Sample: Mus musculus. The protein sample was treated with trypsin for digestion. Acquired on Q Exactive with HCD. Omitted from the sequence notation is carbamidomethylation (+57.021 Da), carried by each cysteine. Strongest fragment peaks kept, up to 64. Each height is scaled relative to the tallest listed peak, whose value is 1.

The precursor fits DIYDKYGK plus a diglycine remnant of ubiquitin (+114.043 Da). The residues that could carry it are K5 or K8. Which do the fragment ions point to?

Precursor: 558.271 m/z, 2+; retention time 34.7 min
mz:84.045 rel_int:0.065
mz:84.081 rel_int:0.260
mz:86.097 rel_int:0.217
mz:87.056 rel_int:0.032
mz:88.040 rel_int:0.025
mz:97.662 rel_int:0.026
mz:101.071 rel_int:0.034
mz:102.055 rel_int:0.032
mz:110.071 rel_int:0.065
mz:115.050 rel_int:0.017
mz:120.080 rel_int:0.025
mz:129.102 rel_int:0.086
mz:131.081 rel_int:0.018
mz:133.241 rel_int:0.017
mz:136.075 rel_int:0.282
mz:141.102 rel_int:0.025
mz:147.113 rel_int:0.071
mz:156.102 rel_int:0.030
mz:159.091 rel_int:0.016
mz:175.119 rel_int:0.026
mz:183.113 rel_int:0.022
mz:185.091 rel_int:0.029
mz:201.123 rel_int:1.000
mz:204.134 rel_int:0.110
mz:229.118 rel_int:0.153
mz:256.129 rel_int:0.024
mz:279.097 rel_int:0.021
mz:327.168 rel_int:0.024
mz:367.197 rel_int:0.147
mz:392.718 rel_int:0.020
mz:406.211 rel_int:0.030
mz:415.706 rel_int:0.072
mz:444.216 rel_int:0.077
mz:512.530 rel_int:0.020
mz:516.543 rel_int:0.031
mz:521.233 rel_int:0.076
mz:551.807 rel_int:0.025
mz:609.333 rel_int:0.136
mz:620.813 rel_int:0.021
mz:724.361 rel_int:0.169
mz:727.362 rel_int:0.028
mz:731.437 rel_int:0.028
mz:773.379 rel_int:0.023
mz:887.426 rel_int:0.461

y1 at 147.113, y2 at 204.134 and y3 at 367.197 can be matched with the modification on K5, but not with it on K8. The site is K5, and the peptide is written DIYDK(gg)YGK.

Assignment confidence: 0.99
Peak labels: 147.113 [y1] | 204.134 [y2] | 367.197 [y3] | 609.333 [y4] | 724.361 [y5] | 887.426 [y6] | 444.216 [y6++] | 229.118 [b2] | 129.102 [y1-H2O] | 88.040 [a1] | 201.123 [a2] | 279.097 [int(YD)] | 521.233 [int(YDK(gg))] | 84.081 [immonium K-NH3] | 86.097 [immonium L/I] | 136.075 [immonium Y]